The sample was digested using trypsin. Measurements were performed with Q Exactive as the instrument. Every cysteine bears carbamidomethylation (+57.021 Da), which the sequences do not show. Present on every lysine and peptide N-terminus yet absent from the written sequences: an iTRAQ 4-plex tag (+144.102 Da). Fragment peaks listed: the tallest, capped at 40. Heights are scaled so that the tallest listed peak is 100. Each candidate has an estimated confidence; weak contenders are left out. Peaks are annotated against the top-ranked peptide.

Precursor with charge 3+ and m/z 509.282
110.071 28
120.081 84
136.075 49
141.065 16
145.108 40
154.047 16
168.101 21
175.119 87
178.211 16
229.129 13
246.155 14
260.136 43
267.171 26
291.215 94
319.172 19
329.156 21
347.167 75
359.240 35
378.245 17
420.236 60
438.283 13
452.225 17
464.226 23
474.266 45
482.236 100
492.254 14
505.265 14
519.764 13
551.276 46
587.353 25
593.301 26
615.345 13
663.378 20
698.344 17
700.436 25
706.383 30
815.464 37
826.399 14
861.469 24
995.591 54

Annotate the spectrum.
175.119 = y1 +R, 246.155 = y2 +A, 359.240 = y3 +I, 474.266 = y4 +D, 587.353 = y5 +I, 700.436 = y6 +L, 420.236 = b2 +FQ, 551.276 = b3 +M, 698.344 = b4 +F, 826.399 = b5 +Q, 229.129 = y2-NH3, 120.081 = immonium F, 145.108 = cleaved tag

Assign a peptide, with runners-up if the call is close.
FQMFQLIDIAR (99%)